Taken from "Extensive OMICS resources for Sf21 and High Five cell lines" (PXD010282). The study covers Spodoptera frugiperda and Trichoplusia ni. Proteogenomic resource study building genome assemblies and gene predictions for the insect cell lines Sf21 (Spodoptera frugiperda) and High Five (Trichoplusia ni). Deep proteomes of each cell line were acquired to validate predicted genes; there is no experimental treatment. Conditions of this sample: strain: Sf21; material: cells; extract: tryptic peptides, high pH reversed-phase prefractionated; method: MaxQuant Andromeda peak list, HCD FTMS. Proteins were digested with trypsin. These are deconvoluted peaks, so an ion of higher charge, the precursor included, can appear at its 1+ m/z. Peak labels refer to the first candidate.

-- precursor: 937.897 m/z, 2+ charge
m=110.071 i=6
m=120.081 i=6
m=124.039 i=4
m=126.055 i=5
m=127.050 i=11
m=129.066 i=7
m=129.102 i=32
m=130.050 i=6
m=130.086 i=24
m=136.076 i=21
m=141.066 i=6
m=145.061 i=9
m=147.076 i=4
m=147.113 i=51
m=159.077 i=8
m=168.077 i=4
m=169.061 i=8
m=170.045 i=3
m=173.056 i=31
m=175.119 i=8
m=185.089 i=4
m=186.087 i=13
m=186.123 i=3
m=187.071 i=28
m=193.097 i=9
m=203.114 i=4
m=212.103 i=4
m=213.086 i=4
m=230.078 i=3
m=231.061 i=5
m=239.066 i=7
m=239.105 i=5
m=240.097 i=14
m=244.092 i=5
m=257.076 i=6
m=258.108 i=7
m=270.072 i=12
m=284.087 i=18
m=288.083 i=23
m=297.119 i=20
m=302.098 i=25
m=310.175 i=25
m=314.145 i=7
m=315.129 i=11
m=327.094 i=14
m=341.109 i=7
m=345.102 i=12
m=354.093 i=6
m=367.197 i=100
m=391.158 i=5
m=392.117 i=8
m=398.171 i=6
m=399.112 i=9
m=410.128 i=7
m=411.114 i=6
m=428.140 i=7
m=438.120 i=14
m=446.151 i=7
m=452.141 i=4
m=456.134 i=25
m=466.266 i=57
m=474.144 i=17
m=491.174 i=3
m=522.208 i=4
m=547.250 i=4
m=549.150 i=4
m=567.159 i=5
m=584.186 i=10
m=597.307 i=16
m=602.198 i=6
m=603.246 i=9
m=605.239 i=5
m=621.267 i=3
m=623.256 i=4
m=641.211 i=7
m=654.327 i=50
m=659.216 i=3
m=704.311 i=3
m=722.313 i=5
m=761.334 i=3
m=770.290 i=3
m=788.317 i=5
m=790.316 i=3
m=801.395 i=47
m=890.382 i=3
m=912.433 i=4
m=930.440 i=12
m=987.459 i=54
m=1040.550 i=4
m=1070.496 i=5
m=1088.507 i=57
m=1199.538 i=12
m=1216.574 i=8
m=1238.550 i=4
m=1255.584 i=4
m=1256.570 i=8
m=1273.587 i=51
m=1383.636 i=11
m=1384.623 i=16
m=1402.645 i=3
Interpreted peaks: 147.113 y1 +K, 310.175 y2 +Y, 367.197 y3 +G, 466.266 y4 +V, 597.307 y5 +M, 654.327 y6 +G, 801.395 y7 +F, 930.440 y8 +E, 987.459 y9 +G, 1088.507 y10 +T, 1216.574 y11 +Q, 1273.587 y12 +G, 173.056 b2 +GD, 288.083 b3 +D, 345.102 b4 +G, 474.144 b5 +E, 129.102 y1-H2O, 130.086 y1-NH3, 912.433 y8-H2O, 1070.496 y10-H2O, 1199.538 y11-NH3, 1255.584 y12-H2O, 1256.570 y12-NH3, 1383.636 y13-H2O, 1384.623 y13-NH3, 270.072 b3-H2O, 327.094 b4-H2O, 456.134 b5-H2O, 641.211 b7-H2O, 145.061 a2, 446.151 a5, 141.066 TG-H2O internal, 159.077 TG internal, 169.061 GE-H2O internal, 186.087 QG internal, 187.071 GE internal, 231.061 DD internal, 240.097 EQ-H2O internal, 258.108 EQ internal, 284.087 DGE-H2O internal, 297.119 GEQ-H2O internal, 302.098 DGE internal, 314.145 QGQ internal, 315.129 GEQ internal, 391.158 GEFG internal, 120.081 immonium F, 136.076 immonium Y
Suggested sequence: GDDGEQGQTGEFGMVGYK
Match probability: 99%
Chemical formula: C78H115N21O31S
Theoretical neutral mass: 1873.7789 Da
Measured neutral mass: 1873.779 Da